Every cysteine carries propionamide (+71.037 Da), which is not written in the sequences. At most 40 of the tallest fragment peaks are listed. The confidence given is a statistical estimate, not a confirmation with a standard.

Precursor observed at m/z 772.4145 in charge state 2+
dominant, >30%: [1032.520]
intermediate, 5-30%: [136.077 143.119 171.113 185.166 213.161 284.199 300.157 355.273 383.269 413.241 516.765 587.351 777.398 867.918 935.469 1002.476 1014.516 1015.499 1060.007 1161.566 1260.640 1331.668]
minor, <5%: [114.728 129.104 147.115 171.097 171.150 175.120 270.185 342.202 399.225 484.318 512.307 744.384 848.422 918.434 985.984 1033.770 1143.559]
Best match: LVAVEPSACP[Oxidation]TLTR
Posterior probability: 65%
Other contenders: none
Precursor neutral mass: 1542.814 Da
Fragment ions: y1+ = 175.12 | y6+ = 777.40 | y8+ = 935.47 | y9+ = 1032.52 | y9++ = 516.77 | y10+ = 1161.57 | y11+ = 1260.64 | y12+ = 1331.67 | b2+ = 213.16 | b3+ = 284.20 | b4+ = 383.27 | b5+ = 512.31 | y8-NH3+ = 918.43 | y9-H2O+ = 1014.52 | y9-NH3+ = 1015.50 | y10-H2O+ = 1143.56 | a2+ = 185.17 | a4+ = 355.27 | a5+ = 484.32 | int. VA-CO = 143.12 | int. VA = 171.11 | int. VAV = 270.19 | int. AVE = 300.16 | int. VAVE = 399.23

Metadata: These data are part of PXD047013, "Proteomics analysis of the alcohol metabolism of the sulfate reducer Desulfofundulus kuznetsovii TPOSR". This one is from Desulfofundulus sp. TPOSR. Experimental condition: strain: TPOSR (DSM 110707); genome: GCF_011393055.1; material: cells; treatment: lactate (20 mM) as electron donor; time: mid-exponential phase. The proteins underwent trypsin digestion. Fragmentation: HCD; instrument: Orbitrap Exploris 480.